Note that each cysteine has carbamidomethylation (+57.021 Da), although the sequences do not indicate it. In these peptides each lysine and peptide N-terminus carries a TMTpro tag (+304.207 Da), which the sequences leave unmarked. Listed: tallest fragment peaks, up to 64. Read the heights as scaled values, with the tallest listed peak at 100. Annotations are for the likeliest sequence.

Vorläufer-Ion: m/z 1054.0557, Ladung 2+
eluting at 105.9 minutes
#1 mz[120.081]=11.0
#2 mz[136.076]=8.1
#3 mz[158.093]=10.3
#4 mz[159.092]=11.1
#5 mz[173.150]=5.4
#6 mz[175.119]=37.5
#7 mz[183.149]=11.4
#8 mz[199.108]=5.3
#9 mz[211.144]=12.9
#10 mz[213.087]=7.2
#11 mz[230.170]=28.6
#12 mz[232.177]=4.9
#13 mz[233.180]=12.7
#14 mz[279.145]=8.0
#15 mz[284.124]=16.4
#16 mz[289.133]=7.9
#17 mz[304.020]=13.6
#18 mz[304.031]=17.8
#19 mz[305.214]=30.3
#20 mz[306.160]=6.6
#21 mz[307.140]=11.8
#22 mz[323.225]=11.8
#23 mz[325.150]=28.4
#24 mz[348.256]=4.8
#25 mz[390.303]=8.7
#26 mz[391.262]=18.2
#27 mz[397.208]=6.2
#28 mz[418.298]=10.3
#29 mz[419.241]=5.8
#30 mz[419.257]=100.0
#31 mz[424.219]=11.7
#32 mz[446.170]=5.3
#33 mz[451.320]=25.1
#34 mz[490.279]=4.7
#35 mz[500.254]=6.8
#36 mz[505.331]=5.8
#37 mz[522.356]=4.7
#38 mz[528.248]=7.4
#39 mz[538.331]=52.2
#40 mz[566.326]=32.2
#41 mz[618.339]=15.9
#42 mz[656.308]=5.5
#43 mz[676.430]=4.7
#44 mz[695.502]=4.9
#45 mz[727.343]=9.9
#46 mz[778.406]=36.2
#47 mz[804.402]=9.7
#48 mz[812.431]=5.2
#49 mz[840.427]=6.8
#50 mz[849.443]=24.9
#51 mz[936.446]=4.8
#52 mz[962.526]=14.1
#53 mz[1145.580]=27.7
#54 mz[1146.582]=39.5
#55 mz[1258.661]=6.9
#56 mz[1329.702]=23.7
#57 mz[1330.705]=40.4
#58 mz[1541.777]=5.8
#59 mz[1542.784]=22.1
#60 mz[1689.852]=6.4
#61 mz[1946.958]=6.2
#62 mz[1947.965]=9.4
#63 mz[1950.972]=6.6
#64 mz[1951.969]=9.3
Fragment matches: 175.119 y_1 +R; 306.160 y_2 +M; 419.241 y_3 +L; 490.279 y_4 +A; 618.339 y_5 +Q; 804.402 y_7 +GE; 1145.580 y_10 +PLM; 1258.661 y_11 +I; 1329.702 y_12 +A; 1541.777 y_14 +PD; 419.257 b_1 +N; 566.326 b_2 +F; 778.406 b_4 +PD; 849.443 b_5 +A; 962.526 b_6 +I; 158.093 y_1-NH3; 289.133 y_2-NH3; 391.262 a_1; 538.331 a_2; 183.149 internal-IP-CO; 211.144 internal-IP; 213.087 internal-PD; 284.124 internal-PDA; 397.208 internal-PDAI; 446.170 internal-MGEQ; 528.248 internal-PLMGE; 656.308 internal-PLMGEQ; 120.081 immonium F; 305.214 intact tag
Candidate peptides:
* NFPDAIPLMGEQALMR - very high, 99%
PTMs: only the fixed ones
Calculated mass: 2106.0927 Da
Precursor mass error: +2.0 ppm
Share of listed intensity explained: 57%
Backbone bonds with an ion: 11 of 15
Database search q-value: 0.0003
Source protein: Kynurenine 3-monooxygenase (Kmo, O88867)
Location: 260-275
Taxon: Rattus norvegicus
Measured neutral mass: 2106.097 Da

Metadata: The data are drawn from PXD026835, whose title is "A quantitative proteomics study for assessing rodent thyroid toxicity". The sample was obtained from Rattus norvegicus. Tissue lysed in RIPA buffer with inhibitors; SP3 digestion with trypsin; TMTpro 16-plex labelling; two fractions; nano-LC (UltiMate 3000, NanoMate ESI) on Q Exactive HF, top-15 data-dependent acquisition. Experimental condition: strain: Wistar (RjHan:WI), male; material: liver; fraction: 1. The proteins were cleaved with trypsin. Instrument: Q Exactive HF (fragmentation by HCD).